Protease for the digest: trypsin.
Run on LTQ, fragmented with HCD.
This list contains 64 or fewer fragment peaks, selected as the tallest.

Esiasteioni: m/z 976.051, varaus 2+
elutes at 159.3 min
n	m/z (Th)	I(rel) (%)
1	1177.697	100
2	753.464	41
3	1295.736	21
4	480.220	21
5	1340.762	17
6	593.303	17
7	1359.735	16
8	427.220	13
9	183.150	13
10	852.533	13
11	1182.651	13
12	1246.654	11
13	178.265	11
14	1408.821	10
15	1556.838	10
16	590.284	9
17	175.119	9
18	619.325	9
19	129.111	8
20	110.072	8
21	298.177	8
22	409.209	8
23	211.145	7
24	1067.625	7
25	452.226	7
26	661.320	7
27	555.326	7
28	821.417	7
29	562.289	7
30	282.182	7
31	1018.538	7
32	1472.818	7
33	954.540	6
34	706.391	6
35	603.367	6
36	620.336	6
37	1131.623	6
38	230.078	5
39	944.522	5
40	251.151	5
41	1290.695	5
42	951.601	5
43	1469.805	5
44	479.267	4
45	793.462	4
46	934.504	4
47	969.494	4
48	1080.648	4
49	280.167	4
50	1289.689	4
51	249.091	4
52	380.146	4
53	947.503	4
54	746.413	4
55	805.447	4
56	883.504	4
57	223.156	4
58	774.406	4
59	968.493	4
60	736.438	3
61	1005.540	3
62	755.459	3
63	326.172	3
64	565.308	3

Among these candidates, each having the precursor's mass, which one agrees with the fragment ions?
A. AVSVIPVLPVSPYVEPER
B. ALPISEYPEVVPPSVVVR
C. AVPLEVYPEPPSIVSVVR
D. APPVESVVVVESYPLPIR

B, peptide ALPISEYPEVVPPSVVVR. Ion types: b and y; matched: 1 for A, 11 for B, 1 for C and 1 for D.

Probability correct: 99%
Fragment matches:
175.119  y1
280.167  int. PIS-H2O
282.182  b3
298.177  int. PIS
326.172  int. PEV
380.146  int. SEY
427.220  int. PISE
590.284  int. PISEY
736.438  y7-NH3
746.413  a7
753.464  y7
774.406  b7
852.533  y8
951.601  y9
1080.648  y10
1177.697  y11
1340.762  y12
1469.805  y13
1556.838  y14